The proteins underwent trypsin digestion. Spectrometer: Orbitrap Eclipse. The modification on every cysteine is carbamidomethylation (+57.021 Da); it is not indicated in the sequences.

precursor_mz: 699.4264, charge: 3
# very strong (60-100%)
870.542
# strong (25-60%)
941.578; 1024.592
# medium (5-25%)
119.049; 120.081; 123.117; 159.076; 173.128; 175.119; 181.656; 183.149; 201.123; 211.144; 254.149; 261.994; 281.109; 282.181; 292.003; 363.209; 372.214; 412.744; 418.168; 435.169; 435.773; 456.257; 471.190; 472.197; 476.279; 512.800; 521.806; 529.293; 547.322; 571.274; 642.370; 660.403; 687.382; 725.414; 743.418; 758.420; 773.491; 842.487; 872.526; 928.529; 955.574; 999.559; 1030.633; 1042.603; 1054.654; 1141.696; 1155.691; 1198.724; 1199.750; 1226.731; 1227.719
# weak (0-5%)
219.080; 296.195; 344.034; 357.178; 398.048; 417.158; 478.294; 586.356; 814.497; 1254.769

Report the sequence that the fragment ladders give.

The 3+ precursor at m/z 699.4264 corresponds to a neutral mass of 2095.257 Da.

y fragments, read from the C-terminus, starting with one water and one proton (19.018):
y1 175.119: +156.101 = R
y(n) 476.279: +301.160 = unidentified residues
y(n) 547.322: +71.043 = A
y(n) 660.403: +113.081 = L/I
y(n) 773.491: +113.088 = L/I
y(n) 870.542: +97.051 = P
y(n) 941.578: +71.036 = A
y(n) 1054.654: +113.076 = L/I
y(n) 1141.696: +87.042 = S
y(n) 1254.769: +113.073 = L/I
Taking the last y ion from MH+ leaves 841.50 = unidentified residues

The b ions, taken from the N-terminus, build up from a proton (1.007):
b(n) 529.293: +528.286 = unidentified residues
b(n) 642.370: +113.077 = L/I
b(n) 743.418: +101.048 = T
b(n) 842.487: +99.069 = V
b(n) 955.574: +113.087 = L/I
b(n) 1042.603: +87.029 = S
b(n) 1155.691: +113.088 = L/I
b(n) 1226.731: +71.040 = A

Result: [528.286]LTVLSLAPLLA[301.160]R, incomplete where a mass is shown. Any L could be I.

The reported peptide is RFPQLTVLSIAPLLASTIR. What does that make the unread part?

Gap 528.286 -> RFPQ (528.281)
Gap 301.160 -> STI (301.164)
Peptide mass: 2095.252 Da (calculated).

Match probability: 0.99
Fragment annotation: 870.542: y_8, 1024.592: b_9-H2O, 941.578: y_9, 363.209: b_6-H2O++, 660.403: y_6, 842.487: b_7, 1042.603: b_9, 412.744: b_7-H2O++, 547.322: y_5, 1226.731: b_11, 743.418: b_6, 183.149: internal-PL-CO, 725.414: b_6-H2O, 372.214: b_6++, 175.119: y_1, 1141.696: y_11, 173.128: internal-TV-CO, 521.806: b_9++, 512.800: b_9-H2O++, 435.773: y_8++, 642.370: b_5, 211.144: internal-PL, 773.491: y_7, 1054.654: y_10, 1198.724: a_11, 282.181: internal-IAP, 201.123: internal-TV, 1155.691: b_10, 476.279: y_4, 955.574: b_8, 120.081: imm F, 159.076: internal-AS, 529.293: b_4, 478.294: b_8++, 814.497: a_7, 1254.769: y_12
Likely also present: DAADVVVIGTGVAGLAAALAADR/3 at m/z 699.39, with 571.274: b_6, 687.382: y_7, 758.420: y_8, 999.559: y_11